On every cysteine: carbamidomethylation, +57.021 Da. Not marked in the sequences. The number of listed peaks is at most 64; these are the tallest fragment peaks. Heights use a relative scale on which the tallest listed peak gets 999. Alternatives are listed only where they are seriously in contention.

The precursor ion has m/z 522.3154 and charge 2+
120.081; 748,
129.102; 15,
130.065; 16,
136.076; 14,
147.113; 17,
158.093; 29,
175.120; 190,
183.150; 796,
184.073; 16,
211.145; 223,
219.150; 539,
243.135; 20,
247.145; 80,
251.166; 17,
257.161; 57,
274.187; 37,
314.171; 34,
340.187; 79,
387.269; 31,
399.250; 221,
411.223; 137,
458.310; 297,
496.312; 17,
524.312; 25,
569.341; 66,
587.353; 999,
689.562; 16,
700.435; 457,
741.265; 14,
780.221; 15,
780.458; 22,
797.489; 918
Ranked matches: {"VFPIEAIVR": "confident"}
Modified residues: none
Molecular formula: C50H82N12O12
Theoretical neutral mass: 1042.6175 Da
Error: -1.2 ppm
Intensity explained: 97%
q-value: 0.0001
From protein: Phosphoribosylaminoimidazole-succinocarboxamide synthase (ad-3A, Q1K910)
Order taken from the database: V1-F2
Fragment ions: 120.08 [Imm-F] | 158.09 [y1-NH3] | 175.12 [y1] | 183.15 [int(PI-CO)] | 211.15 [int(PI)] | 219.15 [a2] | 243.14 [int(IE)] | 247.15 [b2] | 257.16 [y2-NH3] | 274.19 [y2] | 314.17 [int(IEA)] | 340.19 [int(PIE)] | 387.27 [y3] | 399.25 [y7²⁺] | 411.22 [int(PIEA)] | 458.31 [y4] | 524.31 [int(PIEAI)] | 569.34 [y5-H2O] | 587.35 [y5] | 700.44 [y6] | 780.46 [y7-NH3] | 797.49 [y7]

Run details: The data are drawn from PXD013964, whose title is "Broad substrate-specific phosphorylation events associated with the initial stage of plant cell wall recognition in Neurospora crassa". Taxon: Neurospora crassa. Recorded for this sample: strain: FGSC 2489; genotype: wild type; medium: Vogel's salts, pre-grown on 2% sucrose; treatment: D-xylose; dose: 2 mM; time: 2 minute. The peptides result from digestion with trypsin. Spectra were acquired on Q Exactive.